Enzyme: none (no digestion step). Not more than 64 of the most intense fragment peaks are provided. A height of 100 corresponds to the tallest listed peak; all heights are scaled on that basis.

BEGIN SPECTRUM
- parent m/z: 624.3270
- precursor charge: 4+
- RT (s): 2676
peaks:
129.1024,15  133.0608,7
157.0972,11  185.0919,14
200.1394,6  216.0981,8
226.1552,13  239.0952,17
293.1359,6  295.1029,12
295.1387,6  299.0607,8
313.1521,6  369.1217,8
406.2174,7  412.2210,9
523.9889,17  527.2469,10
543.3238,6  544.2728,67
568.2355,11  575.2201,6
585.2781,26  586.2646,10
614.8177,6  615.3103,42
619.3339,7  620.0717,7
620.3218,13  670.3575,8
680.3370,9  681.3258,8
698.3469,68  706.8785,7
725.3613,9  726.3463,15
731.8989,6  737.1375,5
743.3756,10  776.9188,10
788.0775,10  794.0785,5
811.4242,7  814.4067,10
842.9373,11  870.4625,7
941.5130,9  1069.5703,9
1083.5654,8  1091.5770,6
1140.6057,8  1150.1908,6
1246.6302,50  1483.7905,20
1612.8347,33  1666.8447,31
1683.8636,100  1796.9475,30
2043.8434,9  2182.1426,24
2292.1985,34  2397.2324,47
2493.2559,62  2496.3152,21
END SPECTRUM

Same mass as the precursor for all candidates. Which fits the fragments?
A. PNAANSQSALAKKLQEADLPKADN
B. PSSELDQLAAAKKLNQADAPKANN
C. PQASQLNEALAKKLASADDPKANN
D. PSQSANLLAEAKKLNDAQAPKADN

PSQSANLLAEAKKLNDAQAPKADN, listed as D. In terms of matched b and y ions, the counts are 4 for A, 5 for B, 3 for C and 18 for D.

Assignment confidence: 0.99
Matched peaks: 133.06 [y1] | 544.27 [y5] | 615.31 [y6] | 743.38 [y7] | 814.41 [y8] | 706.88 [y13^2] | 1483.79 [y14] | 1612.83 [y15] | 1683.86 [y16] | 1796.95 [y17] | 2182.14 [y21] | 1091.58 [y21^2] | 2397.23 [y23] | 185.09 [b2] | 313.15 [b3] | 698.35 [b7] | 811.42 [b8] | 788.08 [b23^3] | 527.25 [y5-17] | 725.36 [y7-18] | 726.35 [y7-17] | 1666.84 [y16-17] | 2292.20 [y22-18] | 295.14 [b3-18] | 568.24 [b6-17] | 680.34 [b7-18] | 681.33 [b7-17] | 157.10 [a2] | 620.07 [precursor-17^4] | 200.14 [internal AK] | 216.10 [internal SQ] | 226.16 [internal PK] | 412.22 [internal PKAD] | 620.32 [precursor-17^4 iso1]